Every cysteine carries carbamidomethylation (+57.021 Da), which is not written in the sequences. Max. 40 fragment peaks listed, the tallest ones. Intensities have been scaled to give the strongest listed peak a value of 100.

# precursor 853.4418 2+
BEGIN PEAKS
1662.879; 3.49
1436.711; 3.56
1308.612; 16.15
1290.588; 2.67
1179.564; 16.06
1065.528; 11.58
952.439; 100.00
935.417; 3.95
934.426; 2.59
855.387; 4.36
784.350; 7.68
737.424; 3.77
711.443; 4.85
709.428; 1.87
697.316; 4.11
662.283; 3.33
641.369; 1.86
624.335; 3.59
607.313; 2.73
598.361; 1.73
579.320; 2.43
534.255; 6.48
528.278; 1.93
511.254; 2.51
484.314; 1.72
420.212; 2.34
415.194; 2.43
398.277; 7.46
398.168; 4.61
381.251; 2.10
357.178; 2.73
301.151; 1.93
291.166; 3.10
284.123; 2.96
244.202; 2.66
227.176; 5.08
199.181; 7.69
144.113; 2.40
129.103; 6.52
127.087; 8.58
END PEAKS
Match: LLK[Carbamyl]ENLPASYNEGSK
Probability: 0.90
Close rivals: n/a
Modifications: carbamylation on K3; Calculated mass: 1704.8683 Da; Precursor error: +0.5 ppm; Explained intensity: 83%; Order not shown by the fragments: G13-K15
Labelled peaks: {"129.103": "y1-H2O", "199.181": "a2", "227.176": "b2", "291.166": "y3", "301.151": "int(K[Carbamyl]E)", "357.178": "int(ENL)", "381.251": "b3-NH3", "398.277": "b3", "415.194": "int(K[Carbamyl]EN)", "420.212": "y4", "528.278": "int(LK[Carbamyl]EN)", "534.255": "y5", "624.335": "b5-NH3", "641.369": "b5", "662.283": "int(PASYNE)", "697.316": "y6", "737.424": "b6-NH3", "784.350": "y7", "855.387": "y8", "934.426": "y9-H2O", "935.417": "y9-NH3", "952.439": "y9", "1065.528": "y10", "1179.564": "y11", "1290.588": "y12-H2O", "1308.612": "y12"}

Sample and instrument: The sample is from Enterobacter cloacae. Recorded for this sample: strain: ATCC 23355; material: cell lysate; extract: streptavidin enrichment of click-labelled proteins. The protease here was trypsin. The measurements were made on Q Exactive Plus. Multiply charged fragments may be listed at their singly charged m/z, since the data were charge-deconvoluted.